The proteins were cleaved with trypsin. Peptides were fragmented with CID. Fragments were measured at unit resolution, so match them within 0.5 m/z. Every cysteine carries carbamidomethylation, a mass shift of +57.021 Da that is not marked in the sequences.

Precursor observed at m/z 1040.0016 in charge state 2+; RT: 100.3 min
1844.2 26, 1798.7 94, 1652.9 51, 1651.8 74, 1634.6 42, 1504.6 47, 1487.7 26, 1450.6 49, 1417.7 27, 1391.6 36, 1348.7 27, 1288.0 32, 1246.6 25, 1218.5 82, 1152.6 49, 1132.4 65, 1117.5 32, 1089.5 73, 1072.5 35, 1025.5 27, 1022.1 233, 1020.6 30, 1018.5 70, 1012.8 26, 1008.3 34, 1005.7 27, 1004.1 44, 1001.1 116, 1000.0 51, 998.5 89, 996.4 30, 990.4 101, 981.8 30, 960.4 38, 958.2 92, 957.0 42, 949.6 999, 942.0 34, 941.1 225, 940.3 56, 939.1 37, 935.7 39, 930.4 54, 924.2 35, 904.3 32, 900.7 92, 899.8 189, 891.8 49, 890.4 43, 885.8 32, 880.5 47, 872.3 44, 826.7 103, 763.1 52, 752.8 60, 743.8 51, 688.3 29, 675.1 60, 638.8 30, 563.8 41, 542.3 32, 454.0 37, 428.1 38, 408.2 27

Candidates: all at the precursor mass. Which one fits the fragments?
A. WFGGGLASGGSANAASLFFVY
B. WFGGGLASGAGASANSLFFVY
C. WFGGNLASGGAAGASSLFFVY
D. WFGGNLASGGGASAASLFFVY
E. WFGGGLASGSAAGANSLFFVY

Candidate C, WFGGNLASGGAAGASSLFFVY.

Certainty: confident
Ions assigned: 949.6 [b20(2+)], 990.4 [y9], 1798.7 [b19], 1651.8 [b18], 1089.5 [b12], 1018.5 [b11], 1132.4 [y11], 675.1 [b6], 930.4 [b10-NH3], 1652.9 [b18+i], 1504.6 [b17], 872.3 [b9-H2O], 890.4 [b9], 1634.6 [b18-NH3], 428.1 [y3], 1391.6 [b16], 1072.5 [b12-NH3], 688.3 [y5], 1487.7 [b17-NH3], 1246.6 [y13]